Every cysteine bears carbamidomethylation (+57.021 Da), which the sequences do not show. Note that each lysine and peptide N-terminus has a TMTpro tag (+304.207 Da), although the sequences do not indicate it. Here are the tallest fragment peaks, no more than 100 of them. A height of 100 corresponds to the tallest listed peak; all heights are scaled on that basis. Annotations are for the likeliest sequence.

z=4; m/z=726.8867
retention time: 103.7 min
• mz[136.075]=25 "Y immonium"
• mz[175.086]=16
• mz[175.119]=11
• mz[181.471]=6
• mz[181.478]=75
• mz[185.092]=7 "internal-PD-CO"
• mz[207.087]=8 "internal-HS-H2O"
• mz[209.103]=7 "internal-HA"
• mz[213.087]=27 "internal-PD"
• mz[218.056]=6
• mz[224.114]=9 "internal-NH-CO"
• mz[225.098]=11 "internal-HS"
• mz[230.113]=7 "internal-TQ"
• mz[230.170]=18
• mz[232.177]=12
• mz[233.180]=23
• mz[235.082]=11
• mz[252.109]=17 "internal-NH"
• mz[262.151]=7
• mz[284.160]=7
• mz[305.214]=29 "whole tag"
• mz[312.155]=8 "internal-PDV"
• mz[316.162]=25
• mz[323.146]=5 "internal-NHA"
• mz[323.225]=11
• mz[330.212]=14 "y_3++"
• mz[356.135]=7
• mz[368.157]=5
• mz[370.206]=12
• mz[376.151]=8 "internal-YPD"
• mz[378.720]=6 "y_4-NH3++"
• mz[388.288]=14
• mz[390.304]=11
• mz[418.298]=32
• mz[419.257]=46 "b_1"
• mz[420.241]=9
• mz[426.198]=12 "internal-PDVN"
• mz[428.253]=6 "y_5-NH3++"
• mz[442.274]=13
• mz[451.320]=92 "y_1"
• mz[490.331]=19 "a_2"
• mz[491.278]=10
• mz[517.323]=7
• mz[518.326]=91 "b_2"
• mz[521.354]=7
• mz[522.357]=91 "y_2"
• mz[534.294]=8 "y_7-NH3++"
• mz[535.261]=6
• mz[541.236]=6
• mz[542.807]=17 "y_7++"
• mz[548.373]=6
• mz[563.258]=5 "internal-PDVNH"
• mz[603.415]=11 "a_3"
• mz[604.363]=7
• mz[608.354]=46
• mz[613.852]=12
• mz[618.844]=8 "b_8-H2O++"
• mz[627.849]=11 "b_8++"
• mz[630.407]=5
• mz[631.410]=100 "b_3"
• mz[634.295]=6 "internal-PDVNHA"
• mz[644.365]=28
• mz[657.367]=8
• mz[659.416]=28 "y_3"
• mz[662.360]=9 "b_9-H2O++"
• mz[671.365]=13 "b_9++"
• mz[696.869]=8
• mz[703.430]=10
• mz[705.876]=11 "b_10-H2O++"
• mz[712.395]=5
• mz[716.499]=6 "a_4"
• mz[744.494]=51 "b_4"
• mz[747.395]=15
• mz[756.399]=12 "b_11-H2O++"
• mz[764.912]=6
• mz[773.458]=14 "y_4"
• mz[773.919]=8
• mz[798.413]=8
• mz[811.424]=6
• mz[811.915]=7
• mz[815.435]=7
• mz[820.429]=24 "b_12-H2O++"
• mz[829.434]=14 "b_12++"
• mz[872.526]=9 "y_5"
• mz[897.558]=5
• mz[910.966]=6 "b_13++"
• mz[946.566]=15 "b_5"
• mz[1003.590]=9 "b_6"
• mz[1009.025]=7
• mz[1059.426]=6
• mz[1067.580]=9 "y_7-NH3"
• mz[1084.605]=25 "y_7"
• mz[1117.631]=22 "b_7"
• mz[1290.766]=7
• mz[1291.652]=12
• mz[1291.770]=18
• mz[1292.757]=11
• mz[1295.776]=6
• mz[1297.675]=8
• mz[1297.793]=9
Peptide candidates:
* NVIIW(+15.99)GNHSSTQYPDVNHAK 0.90
Monoisotopic mass: 2903.5175 Da
Mass error: +0.1 ppm
Share of listed intensity explained: 60%
Cleavages seen: 16 of 19
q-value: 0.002
Order not fixed by the main ion series: S10-Q12, P14-D15

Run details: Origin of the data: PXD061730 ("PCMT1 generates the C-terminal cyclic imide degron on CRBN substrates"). Species in the dataset: Homo sapiens and Mus musculus. Conditions of this sample: run type: fraction series; material: hippocampus; tmt channels: wild type and Crbn knockout mice (4 each); fraction: 10. Proteins were cut into peptides with trypsin. Which instrument and fragmentation? Orbitrap Eclipse and HCD.